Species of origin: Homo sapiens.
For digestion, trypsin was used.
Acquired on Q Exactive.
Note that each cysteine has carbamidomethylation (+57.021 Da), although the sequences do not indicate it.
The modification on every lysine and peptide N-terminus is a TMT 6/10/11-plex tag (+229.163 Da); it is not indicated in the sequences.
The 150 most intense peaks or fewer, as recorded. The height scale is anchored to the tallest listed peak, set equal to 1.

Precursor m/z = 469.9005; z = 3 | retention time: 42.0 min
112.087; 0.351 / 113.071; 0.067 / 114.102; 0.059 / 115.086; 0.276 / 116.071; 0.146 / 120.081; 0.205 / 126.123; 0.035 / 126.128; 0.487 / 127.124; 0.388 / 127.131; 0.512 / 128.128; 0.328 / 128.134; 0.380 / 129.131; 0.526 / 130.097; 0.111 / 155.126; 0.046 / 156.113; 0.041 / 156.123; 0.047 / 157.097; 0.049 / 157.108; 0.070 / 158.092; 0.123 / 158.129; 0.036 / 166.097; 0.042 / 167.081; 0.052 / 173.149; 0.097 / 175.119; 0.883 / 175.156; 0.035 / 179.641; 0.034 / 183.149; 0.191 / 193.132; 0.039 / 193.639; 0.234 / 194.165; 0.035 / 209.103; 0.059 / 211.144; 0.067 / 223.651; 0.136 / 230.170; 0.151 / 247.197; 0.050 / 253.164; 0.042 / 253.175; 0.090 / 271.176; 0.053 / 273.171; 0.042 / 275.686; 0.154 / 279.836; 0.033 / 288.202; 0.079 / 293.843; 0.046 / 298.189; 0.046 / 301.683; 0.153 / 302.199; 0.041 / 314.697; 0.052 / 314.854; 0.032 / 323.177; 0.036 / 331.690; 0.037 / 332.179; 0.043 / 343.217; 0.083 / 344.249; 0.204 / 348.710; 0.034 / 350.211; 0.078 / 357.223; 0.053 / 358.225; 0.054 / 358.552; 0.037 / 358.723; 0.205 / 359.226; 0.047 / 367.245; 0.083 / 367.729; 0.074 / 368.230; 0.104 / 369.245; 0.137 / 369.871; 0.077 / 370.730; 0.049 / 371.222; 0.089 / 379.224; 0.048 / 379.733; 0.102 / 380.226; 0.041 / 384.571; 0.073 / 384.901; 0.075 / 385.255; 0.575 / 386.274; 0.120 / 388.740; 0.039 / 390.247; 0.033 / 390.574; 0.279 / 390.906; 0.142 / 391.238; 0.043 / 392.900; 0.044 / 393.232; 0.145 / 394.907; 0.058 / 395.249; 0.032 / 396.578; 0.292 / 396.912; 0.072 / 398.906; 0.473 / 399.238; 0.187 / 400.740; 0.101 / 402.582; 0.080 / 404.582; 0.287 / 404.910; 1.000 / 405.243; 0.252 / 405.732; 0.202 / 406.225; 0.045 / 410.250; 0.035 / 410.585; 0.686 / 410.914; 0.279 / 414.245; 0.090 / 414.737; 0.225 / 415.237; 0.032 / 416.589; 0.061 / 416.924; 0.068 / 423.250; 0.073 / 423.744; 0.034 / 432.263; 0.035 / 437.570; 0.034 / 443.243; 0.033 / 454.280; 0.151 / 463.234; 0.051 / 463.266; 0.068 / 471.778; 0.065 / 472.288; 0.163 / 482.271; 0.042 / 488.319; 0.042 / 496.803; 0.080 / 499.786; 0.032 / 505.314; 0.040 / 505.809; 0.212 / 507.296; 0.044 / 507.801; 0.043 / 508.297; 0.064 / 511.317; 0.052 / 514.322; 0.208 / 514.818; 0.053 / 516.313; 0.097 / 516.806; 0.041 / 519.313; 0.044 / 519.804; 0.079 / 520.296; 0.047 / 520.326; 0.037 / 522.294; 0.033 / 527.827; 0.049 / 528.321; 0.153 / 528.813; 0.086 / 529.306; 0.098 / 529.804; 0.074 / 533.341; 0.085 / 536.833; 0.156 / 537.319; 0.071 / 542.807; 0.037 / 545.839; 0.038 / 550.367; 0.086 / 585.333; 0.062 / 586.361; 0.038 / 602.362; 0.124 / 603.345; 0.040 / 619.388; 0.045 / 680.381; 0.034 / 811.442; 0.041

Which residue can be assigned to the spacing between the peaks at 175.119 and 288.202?
gap=113.083; residue=leucine or isoleucine (L/I); residue mass=113.084

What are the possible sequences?
1. RFS[Phospho]RS[Phospho]PIR (confident, 99%)

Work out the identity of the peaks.
175.12 [y1+], 288.20 [y2+], 385.26 [y3+], 193.13 [y3++], 386.27 [b1+], 193.64 [b1++], 533.34 [b2+], 157.11 [y1-H2O+], 158.09 [y1-NH3+], 271.18 [y2-NH3+], 367.25 [y3-H2O+], 368.23 [y3-NH3+], 454.28 [y4-H3PO4+], 516.31 [b2-NH3+], 602.36 [b3-H3PO4+], 301.68 [b3-H3PO4++], 379.73 [b4-H3PO4++], 463.23 [b5-H3PO4++], 112.09 [immonium R-NH3], 120.08 [immonium F], 230.17 [whole tag], 126.12 [reporter ion], 126.13 [reporter ion], 127.12 [reporter ion], 127.13 [reporter ion], 128.13 [reporter ion], 128.13 [reporter ion], 129.13 [reporter ion]

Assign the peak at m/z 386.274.
That peak, m/z 386.274, is b1+: the first residue (R), charge 1+.

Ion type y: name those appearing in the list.
y1, y2 and y3.

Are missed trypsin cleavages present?
2, located after R1 and R4.